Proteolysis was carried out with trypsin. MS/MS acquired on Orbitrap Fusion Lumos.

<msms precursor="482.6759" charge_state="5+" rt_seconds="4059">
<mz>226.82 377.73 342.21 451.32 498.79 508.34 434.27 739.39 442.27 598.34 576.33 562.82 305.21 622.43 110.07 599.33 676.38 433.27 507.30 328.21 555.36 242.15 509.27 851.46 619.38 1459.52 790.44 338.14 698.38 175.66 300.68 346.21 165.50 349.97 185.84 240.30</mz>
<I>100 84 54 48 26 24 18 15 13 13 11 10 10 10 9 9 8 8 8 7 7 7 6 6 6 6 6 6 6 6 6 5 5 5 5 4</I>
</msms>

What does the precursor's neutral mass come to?
Mass (neutral) 2408.343 Da, computed as (m/z − 1.00728) × 5.

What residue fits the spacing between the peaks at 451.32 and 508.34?
Gap: 57.02 | Match: glycine (G) | Residue mass: 57.02

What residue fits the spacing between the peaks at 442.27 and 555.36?
The separation is 113.09, consistent with leucine or isoleucine (L/I) at residue mass 113.08.

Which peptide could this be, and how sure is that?
(tmtpro)-HLQALEQAAEHLQQGK(tmtpro), almost certain

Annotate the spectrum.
{"451.32": "y1", "508.34": "y2", "442.27": "b1", "555.36": "b2", "342.21": "b3 2+", "377.73": "b4 2+", "434.27": "b5 2+", "498.79": "b6 2+", "562.82": "b7 2+", "598.34": "b8 2+", "698.38": "b10 2+", "619.38": "y3-NH3", "599.33": "y8-NH3 2+", "242.15": "internal-LQ", "338.14": "internal-AEH", "110.07": "immonium H", "305.21": "cleaved tag"}

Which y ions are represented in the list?
y1 and y2.

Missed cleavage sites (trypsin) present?
Missed cleavages: none.